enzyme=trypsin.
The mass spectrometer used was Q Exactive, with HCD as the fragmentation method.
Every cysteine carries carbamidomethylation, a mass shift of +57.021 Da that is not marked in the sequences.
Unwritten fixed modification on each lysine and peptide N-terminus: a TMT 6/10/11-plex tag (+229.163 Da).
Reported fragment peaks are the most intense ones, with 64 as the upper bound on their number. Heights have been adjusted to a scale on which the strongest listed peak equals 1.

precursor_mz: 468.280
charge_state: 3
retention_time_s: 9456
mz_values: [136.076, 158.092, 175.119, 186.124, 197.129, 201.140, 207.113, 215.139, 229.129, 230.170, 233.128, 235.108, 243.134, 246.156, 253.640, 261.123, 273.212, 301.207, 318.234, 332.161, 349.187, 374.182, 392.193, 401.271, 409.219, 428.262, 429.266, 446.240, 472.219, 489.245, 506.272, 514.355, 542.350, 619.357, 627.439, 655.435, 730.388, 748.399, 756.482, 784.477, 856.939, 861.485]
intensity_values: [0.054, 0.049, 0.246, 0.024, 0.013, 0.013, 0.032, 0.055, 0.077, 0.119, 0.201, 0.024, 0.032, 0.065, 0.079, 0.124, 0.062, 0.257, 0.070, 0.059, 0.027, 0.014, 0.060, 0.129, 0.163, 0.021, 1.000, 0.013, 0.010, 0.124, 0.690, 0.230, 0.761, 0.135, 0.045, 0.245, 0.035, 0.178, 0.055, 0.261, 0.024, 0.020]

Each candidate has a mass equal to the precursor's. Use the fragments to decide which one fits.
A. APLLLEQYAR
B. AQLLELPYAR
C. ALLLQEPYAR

(B)
Match counts for b and y ions: 4 for A, 13 for B and 6 for C.

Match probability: 99%
What each peak is: y1 at 175.119; y2 at 246.156; y3 at 409.219; y4 at 506.272; y4^2 at 253.640; y5 at 619.357; y6 at 748.399; y7 at 861.485; b1 at 301.207; b2 at 429.266; b3 at 542.350; b4 at 655.435; b5 at 784.477; y1-NH3 at 158.092; y2-NH3 at 229.129; y3-NH3 at 392.193; y4-NH3 at 489.245; y6-H2O at 730.388; a1 at 273.212; a2 at 401.271; a3 at 514.355; a4 at 627.439; a5 at 756.482; internal-YA-CO at 207.113; internal-LE-CO at 215.139; internal-PY-CO at 233.128; internal-YA at 235.108; internal-LE at 243.134; internal-PY at 261.123; internal-PYA at 332.161; imm(Y) at 136.076; whole tag at 230.170